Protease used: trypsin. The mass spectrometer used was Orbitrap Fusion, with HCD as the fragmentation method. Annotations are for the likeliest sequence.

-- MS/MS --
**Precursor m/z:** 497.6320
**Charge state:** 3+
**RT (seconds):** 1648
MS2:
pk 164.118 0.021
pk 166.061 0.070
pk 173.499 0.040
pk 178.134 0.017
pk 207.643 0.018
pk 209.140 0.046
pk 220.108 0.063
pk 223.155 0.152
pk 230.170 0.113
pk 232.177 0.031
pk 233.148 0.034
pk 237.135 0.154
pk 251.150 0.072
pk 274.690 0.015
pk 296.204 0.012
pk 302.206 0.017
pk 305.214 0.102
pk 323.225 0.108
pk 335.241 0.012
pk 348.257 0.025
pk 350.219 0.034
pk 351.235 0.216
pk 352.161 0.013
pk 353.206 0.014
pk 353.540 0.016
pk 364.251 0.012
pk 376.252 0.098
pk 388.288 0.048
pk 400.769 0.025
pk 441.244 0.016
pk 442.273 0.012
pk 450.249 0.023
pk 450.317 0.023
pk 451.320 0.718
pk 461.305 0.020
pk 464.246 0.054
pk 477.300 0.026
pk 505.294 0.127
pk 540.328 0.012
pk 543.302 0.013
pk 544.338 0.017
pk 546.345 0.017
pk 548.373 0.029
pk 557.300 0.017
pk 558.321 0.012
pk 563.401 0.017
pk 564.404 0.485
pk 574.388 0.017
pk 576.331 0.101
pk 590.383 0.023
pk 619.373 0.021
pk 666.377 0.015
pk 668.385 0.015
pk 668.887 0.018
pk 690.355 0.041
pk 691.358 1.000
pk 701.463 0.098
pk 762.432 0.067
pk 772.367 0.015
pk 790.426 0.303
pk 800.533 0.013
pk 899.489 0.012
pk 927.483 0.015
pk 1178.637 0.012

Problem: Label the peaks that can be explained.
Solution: 451.32 is y1 | 564.40 is y2 | 701.46 is y3 | 351.24 is y3^2+ | 800.53 is y4 | 400.77 is y4^2+ | 558.32 is y7^2+ | 376.25 is b1 | 505.29 is b2 | 576.33 is b3 | 691.36 is b4 | 790.43 is b5 | 927.48 is b6 | 464.25 is b6^2+ | 348.26 is a1 | 477.30 is a2 | 762.43 is a5 | 899.49 is a6 | 209.14 is internal VH-28 | 223.16 is internal HI-28 | 237.14 is internal VH | 251.15 is internal HI | 350.22 is internal VHI | 352.16 is internal DVH | 305.21 is tag ion

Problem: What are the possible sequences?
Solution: (tmtpro)-AEADVHIK(tmtpro)
Estimated probability: 99%

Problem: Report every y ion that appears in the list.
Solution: y1, y2, y3, y4 and y7.

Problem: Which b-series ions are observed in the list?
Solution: b1, b2, b3, b4, b5 and b6.

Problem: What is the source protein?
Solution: Microtubule-associated protein 1B (Map1b, P15205), residues 973 to 980.

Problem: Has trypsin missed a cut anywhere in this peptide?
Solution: Missed cleavages: none.